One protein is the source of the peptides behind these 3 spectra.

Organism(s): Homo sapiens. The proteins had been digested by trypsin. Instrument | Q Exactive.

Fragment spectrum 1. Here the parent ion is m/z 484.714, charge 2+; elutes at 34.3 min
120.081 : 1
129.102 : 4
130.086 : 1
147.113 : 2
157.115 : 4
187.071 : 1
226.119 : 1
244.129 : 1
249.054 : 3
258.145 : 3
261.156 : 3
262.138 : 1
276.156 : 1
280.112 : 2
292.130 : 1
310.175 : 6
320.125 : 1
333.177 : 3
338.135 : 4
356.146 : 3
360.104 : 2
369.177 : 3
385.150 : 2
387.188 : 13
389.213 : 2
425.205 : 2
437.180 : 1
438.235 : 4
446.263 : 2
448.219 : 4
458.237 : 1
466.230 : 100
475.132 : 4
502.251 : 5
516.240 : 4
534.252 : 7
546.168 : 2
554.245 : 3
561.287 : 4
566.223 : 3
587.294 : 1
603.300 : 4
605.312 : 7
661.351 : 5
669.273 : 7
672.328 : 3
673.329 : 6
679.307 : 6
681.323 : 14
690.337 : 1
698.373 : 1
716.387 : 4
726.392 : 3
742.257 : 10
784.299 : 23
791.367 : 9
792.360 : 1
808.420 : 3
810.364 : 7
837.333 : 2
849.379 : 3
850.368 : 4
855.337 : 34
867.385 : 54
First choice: LADDEDYK [99%]
Fragment matches: 147.113 -> y1, 310.175 -> y2, 425.205 -> y3, 554.245 -> y4, 669.273 -> y5, 784.299 -> y6, 855.337 -> y7, 129.102 -> y1-H2O, 130.086 -> y1-NH3, 837.333 -> y7-H2O

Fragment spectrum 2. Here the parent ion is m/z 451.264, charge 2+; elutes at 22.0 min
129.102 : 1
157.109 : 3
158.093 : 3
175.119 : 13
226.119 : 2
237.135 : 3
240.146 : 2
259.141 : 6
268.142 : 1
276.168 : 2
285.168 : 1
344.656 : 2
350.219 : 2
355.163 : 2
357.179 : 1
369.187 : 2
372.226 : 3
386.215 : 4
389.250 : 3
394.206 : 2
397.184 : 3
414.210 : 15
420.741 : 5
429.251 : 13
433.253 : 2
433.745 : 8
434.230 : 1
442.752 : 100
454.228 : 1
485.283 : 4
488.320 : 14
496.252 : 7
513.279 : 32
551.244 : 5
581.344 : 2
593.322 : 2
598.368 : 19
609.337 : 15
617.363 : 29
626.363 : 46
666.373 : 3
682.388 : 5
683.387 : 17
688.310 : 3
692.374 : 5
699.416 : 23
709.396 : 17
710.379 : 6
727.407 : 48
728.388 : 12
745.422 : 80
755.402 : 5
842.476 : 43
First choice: RQEVLTR [99%]
Fragment matches: 175.119 -> y1, 276.168 -> y2, 389.250 -> y3, 488.320 -> y4, 617.363 -> y5, 745.422 -> y6, 285.168 -> b2, 414.210 -> b3, 513.279 -> b4, 626.363 -> b5, 727.407 -> b6, 157.109 -> y1-H2O, 158.093 -> y1-NH3, 259.141 -> y2-NH3, 372.226 -> y3-NH3, 728.388 -> y6-NH3, 268.142 -> b2-NH3, 397.184 -> b3-NH3, 496.252 -> b4-NH3, 609.337 -> b5-NH3, 709.396 -> b6-H2O, 710.379 -> b6-NH3, 386.215 -> a3, 485.283 -> a4, 598.368 -> a5, 699.416 -> a6, 442.752 -> precursor-NH3^2, 357.179 -> int. QEV

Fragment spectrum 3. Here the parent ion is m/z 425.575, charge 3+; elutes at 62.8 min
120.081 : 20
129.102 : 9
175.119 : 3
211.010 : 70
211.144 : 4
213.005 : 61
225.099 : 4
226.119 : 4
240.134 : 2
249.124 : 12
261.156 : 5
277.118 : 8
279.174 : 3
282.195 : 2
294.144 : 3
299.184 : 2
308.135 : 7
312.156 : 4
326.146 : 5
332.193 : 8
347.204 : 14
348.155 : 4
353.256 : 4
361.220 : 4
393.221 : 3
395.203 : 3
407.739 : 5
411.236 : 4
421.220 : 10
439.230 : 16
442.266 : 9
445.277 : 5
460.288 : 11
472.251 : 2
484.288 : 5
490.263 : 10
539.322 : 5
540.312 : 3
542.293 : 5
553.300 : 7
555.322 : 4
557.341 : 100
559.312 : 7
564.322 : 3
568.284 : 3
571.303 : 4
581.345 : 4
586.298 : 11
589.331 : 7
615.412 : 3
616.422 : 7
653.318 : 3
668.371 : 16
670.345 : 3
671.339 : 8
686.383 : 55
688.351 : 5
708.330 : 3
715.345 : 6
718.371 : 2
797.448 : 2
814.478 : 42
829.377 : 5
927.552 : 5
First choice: FEALKEPLATR [99%]
Fragment matches: 175.119 -> y1, 347.204 -> y3, 460.288 -> y4, 557.341 -> y5, 279.174 -> y5^2, 686.383 -> y6, 814.478 -> y7, 407.739 -> y7^2, 927.552 -> y8, 564.322 -> y10^2, 277.118 -> b2, 348.155 -> b3, 589.331 -> b5, 718.371 -> b6, 540.312 -> y5-NH3, 668.371 -> y6-H2O, 797.448 -> y7-NH3, 555.322 -> y10-H2O^2, 542.293 -> b10-NH3^2, 249.124 -> a2, 211.144 -> int. PL, 442.266 -> int. EALK, 120.081 -> F immonium

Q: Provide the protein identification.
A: Spectrin alpha chain, erythrocytic 1 (SPTA1, P02549).